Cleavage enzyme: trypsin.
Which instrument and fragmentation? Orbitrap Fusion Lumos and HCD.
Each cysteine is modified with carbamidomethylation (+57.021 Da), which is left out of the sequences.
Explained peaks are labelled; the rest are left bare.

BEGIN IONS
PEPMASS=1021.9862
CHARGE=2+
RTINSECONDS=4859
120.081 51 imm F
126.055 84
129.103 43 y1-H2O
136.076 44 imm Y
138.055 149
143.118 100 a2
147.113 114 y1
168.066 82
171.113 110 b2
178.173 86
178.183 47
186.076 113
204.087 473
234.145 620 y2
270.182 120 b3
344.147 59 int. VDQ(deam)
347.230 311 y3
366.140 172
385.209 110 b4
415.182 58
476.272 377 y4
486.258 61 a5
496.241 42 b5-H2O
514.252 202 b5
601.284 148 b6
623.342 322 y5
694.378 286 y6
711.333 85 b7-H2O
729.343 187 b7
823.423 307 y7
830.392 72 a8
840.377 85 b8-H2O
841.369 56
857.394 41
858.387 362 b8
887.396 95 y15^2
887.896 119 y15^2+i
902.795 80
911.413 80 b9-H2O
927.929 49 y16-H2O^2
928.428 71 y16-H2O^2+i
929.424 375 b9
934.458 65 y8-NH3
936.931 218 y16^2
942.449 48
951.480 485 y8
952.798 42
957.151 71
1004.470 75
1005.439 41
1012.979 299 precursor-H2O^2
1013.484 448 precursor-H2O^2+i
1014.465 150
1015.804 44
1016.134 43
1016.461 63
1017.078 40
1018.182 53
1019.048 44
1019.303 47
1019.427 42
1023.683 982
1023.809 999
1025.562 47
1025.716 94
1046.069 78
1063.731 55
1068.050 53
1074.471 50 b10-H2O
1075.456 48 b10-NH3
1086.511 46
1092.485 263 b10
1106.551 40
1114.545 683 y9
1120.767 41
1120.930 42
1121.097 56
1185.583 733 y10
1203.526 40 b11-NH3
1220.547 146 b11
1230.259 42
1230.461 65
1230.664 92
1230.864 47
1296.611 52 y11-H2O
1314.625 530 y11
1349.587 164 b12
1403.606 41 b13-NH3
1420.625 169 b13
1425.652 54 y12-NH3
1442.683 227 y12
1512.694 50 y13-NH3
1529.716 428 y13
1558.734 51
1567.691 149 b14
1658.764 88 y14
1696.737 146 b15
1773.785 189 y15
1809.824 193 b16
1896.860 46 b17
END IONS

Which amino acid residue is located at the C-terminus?
The residue is lysine (K).

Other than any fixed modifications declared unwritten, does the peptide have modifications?
Yes; deamidation on Q5 and deamidation on Q8.

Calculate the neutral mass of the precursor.
2041.958 Da, from (m/z − 1.00728) × 2.

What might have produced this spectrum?
GIVDQ(deam)SQQ(deam)AYQEAFEISK [0.99]

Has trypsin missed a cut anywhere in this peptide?
Zero.

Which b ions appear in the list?
b2, b3, b4, b5, b6, b7, b8, b9, b10, b11, b12, b13, b14, b15, b16 and b17.

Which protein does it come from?
14-3-3 protein zeta/delta (YWHAZ, P63104, Homo sapiens), residues 140 to 157 (other genes whose proteins hold it: 1).